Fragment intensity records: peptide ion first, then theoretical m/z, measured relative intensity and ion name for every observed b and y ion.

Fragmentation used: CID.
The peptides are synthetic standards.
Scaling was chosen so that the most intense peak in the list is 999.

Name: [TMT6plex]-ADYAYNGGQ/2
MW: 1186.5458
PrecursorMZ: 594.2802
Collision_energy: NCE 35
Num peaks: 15
204.098 50 y2
261.119 150 y3
301.207 40 b1
375.162 260 y4
416.234 40 b2
538.226 290 y5
579.298 420 b3
609.263 70 y6
650.335 649 b4
772.326 40 y7
813.398 999 b5
887.353 20 y8
927.441 350 b6
984.462 190 b7
1041.484 410 b8

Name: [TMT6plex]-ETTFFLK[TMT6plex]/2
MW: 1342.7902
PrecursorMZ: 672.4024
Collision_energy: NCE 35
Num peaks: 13
359.213 555 b1
376.276 943 y1
442.776 28 y5^2
460.260 389 b2
489.360 860 y2
561.308 361 b3
636.428 680 y3
708.377 416 b4
783.497 583 y4
855.445 736 b5
884.544 541 y5
968.529 736 b6
985.592 999 y6

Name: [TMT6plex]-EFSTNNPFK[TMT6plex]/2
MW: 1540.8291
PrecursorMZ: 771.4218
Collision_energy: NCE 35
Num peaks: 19
359.213 200 b1
376.276 480 y1
475.269 80 y6^2
506.281 220 b2
518.785 70 y7^2
523.344 110 y2
592.319 20 y8^2
593.313 210 b3
620.397 999 y3
694.361 200 b4
734.440 370 y4
808.404 340 b5
848.483 230 y5
922.447 729 b6
949.530 150 y6
1019.500 40 b7
1036.562 340 y7
1166.568 210 b8
1183.631 430 y8

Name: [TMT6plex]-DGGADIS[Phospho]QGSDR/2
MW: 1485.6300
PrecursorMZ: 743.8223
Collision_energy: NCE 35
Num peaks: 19
290.146 20 y2
345.197 230 b1
377.178 20 y3
402.219 20 b2
434.199 80 y4
459.240 20 b3
514.706 10 y9^2
530.277 50 b4
543.217 20 y10^2
562.258 200 y5
571.727 10 y11^2
645.304 999 b5
729.256 80 y6
758.388 100 b6
842.340 220 y7
957.367 30 y8
1110.467 20 b9
1142.447 150 y11
1312.526 110 b11

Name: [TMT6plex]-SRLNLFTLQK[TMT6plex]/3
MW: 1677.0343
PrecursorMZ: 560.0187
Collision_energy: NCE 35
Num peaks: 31
237.155 69 b2^2
252.671 14 y2^2
309.213 14 y3^2
317.202 42 b1
350.719 194 b4^2
359.737 55 y4^2
376.276 999 y1
407.261 153 b5^2
433.271 69 y5^2
473.303 444 b2
480.795 291 b6^2
489.813 375 y6^2
504.334 902 y2
531.319 971 b7^2
546.834 264 y7^2
586.387 69 b3
587.861 389 b8^2
603.376 333 y8^2
617.418 430 y3
651.890 291 b9^2
681.427 28 y9^2
700.430 111 b4
718.466 416 y4
813.514 42 b5
865.534 97 y5
960.583 125 b6
978.619 55 y6
1061.630 69 b7
1174.715 42 b8
1205.745 14 y8
1302.773 14 b9

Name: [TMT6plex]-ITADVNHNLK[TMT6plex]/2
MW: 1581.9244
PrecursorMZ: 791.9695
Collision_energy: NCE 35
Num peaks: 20
343.254 182 b1
376.276 726 y1
444.302 91 b2
489.360 182 y2
515.339 91 b3
603.403 363 y3
604.335 182 b9^2
620.846 91 y9^2
630.366 999 b4
729.434 182 b5
740.462 272 y4
843.477 272 b6
854.505 272 y5
953.573 636 y6
980.536 182 b7
1068.600 182 y7
1094.579 182 b8
1139.637 91 y8
1207.663 182 b9
1240.685 363 y9

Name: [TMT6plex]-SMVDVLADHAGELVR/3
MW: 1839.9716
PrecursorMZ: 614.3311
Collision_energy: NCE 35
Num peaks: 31
175.119 40 y1
274.187 40 y2
317.202 20 b1
387.271 160 y3
391.219 759 y7^2
448.243 190 b2
484.251 360 y9^2
516.314 480 y4
540.793 170 y10^2
547.311 110 b3
573.336 999 y5
590.328 719 y11^2
599.310 549 b9^2
634.829 649 b10^2
644.373 749 y6
647.841 40 y12^2
662.338 969 b4
663.340 450 b11^2
697.375 70 y13^2
727.861 480 b12^2
761.406 659 b5
762.896 370 y14^2
781.432 290 y7
784.403 390 b13^2
833.937 160 b14^2
874.491 220 b6
896.458 370 y8
945.528 150 b7
967.496 270 y9
1060.555 410 b8
1080.580 60 y10

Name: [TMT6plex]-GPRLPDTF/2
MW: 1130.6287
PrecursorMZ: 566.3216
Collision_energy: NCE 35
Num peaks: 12
267.134 20 y2
287.192 20 b1
327.218 20 b4^2
384.244 30 b2
433.258 999 b6^2
479.214 40 y4
483.782 70 b7^2
540.346 20 b3
592.298 20 y5
653.430 20 b4
845.452 20 y7
865.509 10 b6

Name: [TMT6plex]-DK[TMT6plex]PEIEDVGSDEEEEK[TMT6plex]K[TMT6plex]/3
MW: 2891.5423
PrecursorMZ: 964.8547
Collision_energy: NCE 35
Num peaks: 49
345.197 66 b1
367.270 98 y2^2
376.276 147 y1
431.792 82 y3^2
464.779 66 b4^2
496.313 98 y4^2
521.321 16 b5^2
560.834 98 y5^2
585.842 49 b6^2
625.356 459 y6^2
643.356 393 b7^2
682.869 49 y7^2
692.890 66 b8^2
702.455 197 b2
721.401 33 b9^2
726.385 66 y8^2
733.534 115 y2
754.896 147 y9^2
764.917 16 b10^2
804.430 999 y10^2
822.430 147 b11^2
861.944 131 y11^2
862.576 147 y3
886.951 82 b12^2
926.465 49 y12^2
928.550 82 b4
983.007 66 y13^2
991.619 66 y4
1015.994 33 b14^2
1041.635 49 b5
1047.528 66 y14^2
1080.515 33 b15^2
1096.055 180 y15^2
1120.661 49 y5
1170.677 229 b6
1249.704 82 y6
1259.144 131 b16^2
1274.683 197 y16^2
1285.704 459 b7
1364.731 33 y7
1384.772 33 b8
1441.794 16 b9
1451.763 66 y8
1508.784 82 y9
1607.853 98 y10
1643.853 131 b11
1722.880 16 y11
1772.895 82 b12
1901.938 16 b13

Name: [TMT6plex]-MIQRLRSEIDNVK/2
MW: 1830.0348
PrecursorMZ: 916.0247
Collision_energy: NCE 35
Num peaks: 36
359.193 170 y6^2
360.224 70 y3
361.211 180 b1
402.709 80 y7^2
474.295 549 b2
475.251 869 y4
480.759 70 y8^2
514.323 130 b6^2
537.301 90 y9^2
557.839 120 b7^2
588.335 579 y5
602.353 190 b3
615.352 390 y10^2
622.361 160 b8^2
678.903 420 b9^2
679.381 709 y11^2
717.378 549 y6
735.923 210 y12^2
736.416 100 b10^2
758.454 999 b4
793.438 340 b11^2
804.410 220 y7
842.972 829 b12^2
871.539 819 b5
960.511 679 y8
1027.640 230 b6
1073.595 699 y9
1114.672 210 b7
1229.696 50 y10
1243.714 330 b8
1356.798 769 b9
1357.755 470 y11
1470.839 150 y12
1471.825 360 b10
1585.868 30 b11
1684.937 30 b12

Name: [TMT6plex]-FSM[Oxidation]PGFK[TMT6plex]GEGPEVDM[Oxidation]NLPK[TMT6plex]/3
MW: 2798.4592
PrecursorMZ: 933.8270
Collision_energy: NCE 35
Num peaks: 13
473.328 70 y2
611.306 10 b3
728.389 30 b9^2
847.491 30 y5
869.947 30 b12^2
912.449 999 b6
944.516 50 y13^2
962.518 10 y6
976.995 50 b14^2
1095.088 40 y16^2
1107.534 10 b16^2
1164.076 40 b17^2
1344.703 10 y10

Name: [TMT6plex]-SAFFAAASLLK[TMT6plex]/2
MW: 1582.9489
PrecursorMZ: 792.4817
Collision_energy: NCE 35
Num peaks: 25
317.202 130 b1
376.276 310 y1
380.760 10 y5^2
388.239 160 b2
416.279 20 y6^2
451.797 20 y7^2
489.360 210 y2
525.331 40 y8^2
535.308 360 b3
602.444 200 y3
634.384 120 y10^2
682.376 490 b4
689.476 589 y4
753.413 639 b5
760.513 999 y5
824.450 330 b6
831.550 400 y6
895.488 360 b7
902.587 410 y7
982.520 280 b8
1049.656 390 y8
1095.604 100 b9
1196.724 180 y9
1208.688 190 b10
1267.761 120 y10

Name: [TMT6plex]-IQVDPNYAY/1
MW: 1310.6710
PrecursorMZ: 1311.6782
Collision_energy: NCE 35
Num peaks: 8
471.313 90 b2
570.381 90 b3
627.277 20 y5
685.408 999 b4
896.504 70 b6
969.431 10 y8
1059.567 200 b7
1130.604 330 b8